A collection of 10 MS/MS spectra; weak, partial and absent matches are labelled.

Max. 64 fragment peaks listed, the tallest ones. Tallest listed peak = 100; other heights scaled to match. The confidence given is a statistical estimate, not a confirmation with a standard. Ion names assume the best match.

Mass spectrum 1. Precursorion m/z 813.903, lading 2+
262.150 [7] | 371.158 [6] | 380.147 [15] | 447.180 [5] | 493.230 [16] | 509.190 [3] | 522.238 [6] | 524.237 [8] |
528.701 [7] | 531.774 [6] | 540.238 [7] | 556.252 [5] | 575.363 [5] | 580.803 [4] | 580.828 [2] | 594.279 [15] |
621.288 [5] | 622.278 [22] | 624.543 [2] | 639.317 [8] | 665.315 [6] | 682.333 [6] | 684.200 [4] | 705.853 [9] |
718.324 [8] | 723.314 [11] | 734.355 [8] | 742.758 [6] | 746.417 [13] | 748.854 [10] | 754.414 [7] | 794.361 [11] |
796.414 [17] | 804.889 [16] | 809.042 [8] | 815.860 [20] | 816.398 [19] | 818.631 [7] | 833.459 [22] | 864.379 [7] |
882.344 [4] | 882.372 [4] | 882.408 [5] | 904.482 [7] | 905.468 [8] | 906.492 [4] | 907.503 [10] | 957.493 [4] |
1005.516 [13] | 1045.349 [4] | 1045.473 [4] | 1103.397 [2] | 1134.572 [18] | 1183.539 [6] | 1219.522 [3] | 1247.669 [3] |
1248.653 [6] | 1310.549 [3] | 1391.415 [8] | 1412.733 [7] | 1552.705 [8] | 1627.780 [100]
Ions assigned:
b5	622.28
y7	833.46
y10	1134.57
precursor-H2O++	804.89
b4	493.23
a5	594.28
b3	380.15
y9	1005.52
y6	746.42
b7	794.36
b6	723.31
y12++	705.85
b13-NH3++	718.32
y8	904.48
y2	262.15
y11	1247.67
Sequences that fit:
* SEYIETASGNK[+86.0368]VSR | 0.85
Chemical formula: C68H111N19O27
Theoretical neutral mass: 1625.7897 Da
Explained intensity: 34%

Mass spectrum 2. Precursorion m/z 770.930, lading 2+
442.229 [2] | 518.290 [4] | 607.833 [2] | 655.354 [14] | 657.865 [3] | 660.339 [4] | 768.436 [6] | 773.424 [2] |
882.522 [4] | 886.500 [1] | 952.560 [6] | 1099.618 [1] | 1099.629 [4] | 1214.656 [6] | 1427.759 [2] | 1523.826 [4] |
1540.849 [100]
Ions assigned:
precursor	1540.85
y4	655.35
y7	952.56
y5	768.44
y9	1214.66
y8	1099.63
b6	660.34
y3	518.29
y11	1427.76
y9++	607.83
b7	773.42
b4	442.23
b8	886.50
Sequences that fit:
* LNVDFALIHK[+86.0368]ER | 0.90
Chemical formula: C70H113N19O20
Theoretical neutral mass: 1539.8409 Da
Explained intensity: 93%

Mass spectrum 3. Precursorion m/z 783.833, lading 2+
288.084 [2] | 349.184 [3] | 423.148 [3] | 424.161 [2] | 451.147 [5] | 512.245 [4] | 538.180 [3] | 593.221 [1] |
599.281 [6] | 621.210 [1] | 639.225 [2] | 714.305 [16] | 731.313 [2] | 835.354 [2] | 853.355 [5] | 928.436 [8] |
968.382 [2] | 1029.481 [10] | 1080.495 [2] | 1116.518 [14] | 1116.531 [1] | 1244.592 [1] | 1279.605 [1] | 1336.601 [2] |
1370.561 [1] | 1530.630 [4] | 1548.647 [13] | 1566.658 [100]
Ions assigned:
precursor	1566.66
y6	714.31
y9	1116.52
y8	1029.48
y7	928.44
y5	599.28
b7	853.36
b4	451.15
y4	512.25
a4	423.15
y3	349.18
b5	538.18
y11	1336.60
b3	288.08
b6	639.23
b8	968.38
b7-H2O	835.35
b6-H2O	621.21
Sequences that fit:
* DDGYSTK[+86.0368]DSYSSR | 0.90
Chemical formula: C64H95N17O29
Theoretical neutral mass: 1565.6482 Da
Explained intensity: 87%

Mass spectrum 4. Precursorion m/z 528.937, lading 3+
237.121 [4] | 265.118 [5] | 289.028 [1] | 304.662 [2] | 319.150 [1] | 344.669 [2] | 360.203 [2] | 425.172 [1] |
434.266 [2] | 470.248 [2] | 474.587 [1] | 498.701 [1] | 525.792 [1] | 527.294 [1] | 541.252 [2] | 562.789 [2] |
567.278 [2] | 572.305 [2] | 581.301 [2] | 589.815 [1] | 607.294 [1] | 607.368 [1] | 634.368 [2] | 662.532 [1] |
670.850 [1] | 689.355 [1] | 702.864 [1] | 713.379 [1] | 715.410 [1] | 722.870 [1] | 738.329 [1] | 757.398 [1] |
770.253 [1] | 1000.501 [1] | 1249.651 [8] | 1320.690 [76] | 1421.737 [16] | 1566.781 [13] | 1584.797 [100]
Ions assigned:
precursor	1584.80
y11	1320.69
y12	1421.74
y10	1249.65
b2	265.12
a2	237.12
y3	360.20
y9-NH3++	581.30
y9++	589.82
y12-NH3++	702.86
y12+++	474.59
Sequences that fit:
* YTAAQLHLHW[+3.9949]GQR | 0.80

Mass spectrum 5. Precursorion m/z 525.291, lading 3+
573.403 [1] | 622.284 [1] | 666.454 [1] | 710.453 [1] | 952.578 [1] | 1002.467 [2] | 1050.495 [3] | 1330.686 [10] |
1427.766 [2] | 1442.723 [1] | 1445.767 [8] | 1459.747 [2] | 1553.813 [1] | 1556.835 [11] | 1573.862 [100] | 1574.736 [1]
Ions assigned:
precursor	1573.86
y11	1445.77
b11	1427.77
b5	622.28
y5	710.45
y7	952.58
y4	573.40
Sequences that fit:
* KTNYDIEHVIK[+86.0368]K | 0.35

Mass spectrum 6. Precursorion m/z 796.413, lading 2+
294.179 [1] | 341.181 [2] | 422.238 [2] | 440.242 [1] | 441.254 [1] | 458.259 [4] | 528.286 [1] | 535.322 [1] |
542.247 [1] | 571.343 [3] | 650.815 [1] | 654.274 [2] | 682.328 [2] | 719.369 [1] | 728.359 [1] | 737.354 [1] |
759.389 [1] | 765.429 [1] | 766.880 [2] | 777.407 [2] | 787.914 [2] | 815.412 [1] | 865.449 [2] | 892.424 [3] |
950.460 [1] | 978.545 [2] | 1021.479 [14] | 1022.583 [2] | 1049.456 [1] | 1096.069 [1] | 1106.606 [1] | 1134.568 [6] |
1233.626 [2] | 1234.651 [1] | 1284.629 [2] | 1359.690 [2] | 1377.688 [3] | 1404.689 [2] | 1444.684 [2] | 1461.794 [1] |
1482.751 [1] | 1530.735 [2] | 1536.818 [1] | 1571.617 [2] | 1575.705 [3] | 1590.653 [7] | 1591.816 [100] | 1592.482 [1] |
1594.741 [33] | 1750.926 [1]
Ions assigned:
precursor	1591.82
y7	1021.48
y8	1134.57
b5	458.26
b6	571.34
y6	892.42
y11	1377.69
b4-H2O	341.18
y5	777.41
y11-H2O	1359.69
y9	1233.63
b8	815.41
y5-H2O	759.39
b5-H2O	440.24
Sequences that fit:
* LTGSVLEDTWK[+86.0368]EK | 0.85
Chemical formula: C71H114N16O25
Theoretical neutral mass: 1590.8141 Da
Explained intensity: 61%

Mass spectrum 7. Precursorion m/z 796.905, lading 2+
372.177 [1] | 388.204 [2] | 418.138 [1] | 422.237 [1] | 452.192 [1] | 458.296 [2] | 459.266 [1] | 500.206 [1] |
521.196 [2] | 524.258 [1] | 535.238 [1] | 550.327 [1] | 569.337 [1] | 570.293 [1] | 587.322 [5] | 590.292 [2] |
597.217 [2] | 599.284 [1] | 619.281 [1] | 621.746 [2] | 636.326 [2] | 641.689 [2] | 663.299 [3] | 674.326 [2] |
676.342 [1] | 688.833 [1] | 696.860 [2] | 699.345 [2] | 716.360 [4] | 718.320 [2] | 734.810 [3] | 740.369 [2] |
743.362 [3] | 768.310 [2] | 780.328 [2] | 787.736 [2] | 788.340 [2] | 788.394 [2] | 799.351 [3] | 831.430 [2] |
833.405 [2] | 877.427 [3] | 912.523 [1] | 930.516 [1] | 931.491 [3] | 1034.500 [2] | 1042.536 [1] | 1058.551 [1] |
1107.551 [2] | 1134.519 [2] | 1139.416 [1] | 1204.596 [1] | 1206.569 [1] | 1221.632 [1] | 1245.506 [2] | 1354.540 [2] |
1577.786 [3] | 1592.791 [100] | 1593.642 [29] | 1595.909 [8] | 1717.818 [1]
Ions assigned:
precursor	1592.79
y5	587.32
y6	716.36
b5	663.30
b6	877.43
y11++	740.37
precursor-NH3++	788.39
b8	1134.52
y6-NH3	699.35
y9	1221.63
b4	535.24
y4	459.27
y5-NH3	570.29
y9-NH3	1204.60
y8	1058.55
b3	372.18
y7	930.52
Sequences that fit:
* LEEYQK[+86.0368]EQAVNR | 0.40

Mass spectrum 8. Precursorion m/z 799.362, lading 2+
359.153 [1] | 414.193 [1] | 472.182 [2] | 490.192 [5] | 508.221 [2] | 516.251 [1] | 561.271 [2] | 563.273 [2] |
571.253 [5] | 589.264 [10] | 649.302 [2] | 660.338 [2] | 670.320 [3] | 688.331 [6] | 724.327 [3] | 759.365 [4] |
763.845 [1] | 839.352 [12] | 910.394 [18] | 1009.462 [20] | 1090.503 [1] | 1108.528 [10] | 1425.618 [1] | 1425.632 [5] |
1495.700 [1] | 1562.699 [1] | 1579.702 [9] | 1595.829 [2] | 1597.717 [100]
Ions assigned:
precursor	1597.72
y12	1425.63
y4	508.22
b10	1090.50
y13++	763.85
b4	359.15
Sequences that fit:
* ATEGM[+15.9949]VVADK[+72.0211]NC[+57.0215]SK | 0.30

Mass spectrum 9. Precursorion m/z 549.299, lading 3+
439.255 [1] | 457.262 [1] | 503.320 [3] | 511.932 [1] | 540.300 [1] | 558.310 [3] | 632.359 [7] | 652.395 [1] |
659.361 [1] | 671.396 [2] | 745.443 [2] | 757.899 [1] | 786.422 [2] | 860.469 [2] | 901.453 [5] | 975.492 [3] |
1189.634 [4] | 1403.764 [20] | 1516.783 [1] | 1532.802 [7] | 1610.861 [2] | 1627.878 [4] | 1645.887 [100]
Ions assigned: no ion series assigned
Sequences that fit: unassigned

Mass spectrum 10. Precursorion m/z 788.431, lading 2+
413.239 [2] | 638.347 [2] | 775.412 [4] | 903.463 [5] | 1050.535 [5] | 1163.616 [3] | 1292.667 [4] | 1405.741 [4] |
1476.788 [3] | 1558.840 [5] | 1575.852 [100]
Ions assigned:
precursor	1575.85
y7	1050.54
y6	903.46
y10	1405.74
y9	1292.67
y5	775.41
y11	1476.79
y8	1163.62
b4	413.24
y4	638.35
Sequences that fit:
* VALEIFQHNK[+86.0368]YK | 0.85
Chemical formula: C74H114N18O20
Theoretical neutral mass: 1574.8457 Da
Explained intensity: 97%

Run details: Sampled organism(s): Mus musculus. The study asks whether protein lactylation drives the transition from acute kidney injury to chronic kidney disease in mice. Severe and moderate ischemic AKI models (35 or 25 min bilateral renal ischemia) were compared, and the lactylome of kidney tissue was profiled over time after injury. Peptides were generated by digestion with trypsin. Measured on timsTOF Pro. Charge deconvolution was applied to those fragments whose charge was readable.